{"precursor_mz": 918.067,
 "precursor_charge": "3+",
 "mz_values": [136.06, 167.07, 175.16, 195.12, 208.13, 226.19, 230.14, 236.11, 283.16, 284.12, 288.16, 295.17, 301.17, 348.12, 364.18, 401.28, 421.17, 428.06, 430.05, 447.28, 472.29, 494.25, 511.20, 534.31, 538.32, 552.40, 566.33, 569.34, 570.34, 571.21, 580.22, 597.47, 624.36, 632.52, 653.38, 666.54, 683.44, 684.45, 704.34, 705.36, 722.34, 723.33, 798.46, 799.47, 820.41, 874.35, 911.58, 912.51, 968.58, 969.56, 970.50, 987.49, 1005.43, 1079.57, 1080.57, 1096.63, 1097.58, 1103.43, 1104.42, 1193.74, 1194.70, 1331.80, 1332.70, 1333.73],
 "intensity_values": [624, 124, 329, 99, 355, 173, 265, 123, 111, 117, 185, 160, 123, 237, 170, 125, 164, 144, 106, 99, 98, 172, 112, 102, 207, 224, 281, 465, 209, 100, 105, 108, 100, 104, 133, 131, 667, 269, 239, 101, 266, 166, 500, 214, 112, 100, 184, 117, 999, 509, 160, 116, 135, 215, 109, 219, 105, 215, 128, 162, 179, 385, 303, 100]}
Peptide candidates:
- TQAQHSS[Phospho]PGEMASS[Phospho]PQGLDNPALLR [tentative, 60%]
- TQAQHSS[Phospho]PGEMAS[Phospho]SPQGLDNPALLR [doubtful, 25%]
- TQAQHS[Phospho]SPGEMASS[Phospho]PQGLDNPALLR [doubtful, 5%]
The site of the modification is ambiguous.
Source protein: Protein DDI1 homolog 2 (Ddi2, A2ADY9); Taxon: Mus musculus
Fragment matches for the leading candidate:
175.16 y1+
230.14 b2+
283.16 b3-H2O+
284.12 b3-NH3+ or b5++
288.16 y2+
301.17 b3+
401.28 y3+
472.29 y4+
538.32 a5+
552.40 y5-NH3+ or b10++
566.33 b5+
569.34 y5+
570.34 y5+ isotope
597.47 y11++
653.38 b6+ or b12++
683.44 y6+
684.45 y6+ isotope
722.34 b7-H3PO4+
798.46 y7+
799.47 y7+ isotope
911.58 y8+
912.51 y8+ isotope
968.58 y9+
969.56 y9+ isotope
1005.43 b10-H3PO4+
1079.57 y10-NH3+
1080.57 y10-NH3+ isotope
1096.63 y10+
1097.58 y10+ isotope
1103.43 b10+
1104.42 b10+ isotope
1193.74 y11+

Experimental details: The sample material stems from Mus musculus. The instrument used was Orbitrap Fusion Lumos. Low-resolution MS/MS; allow 0.5 m/z on fragment masses.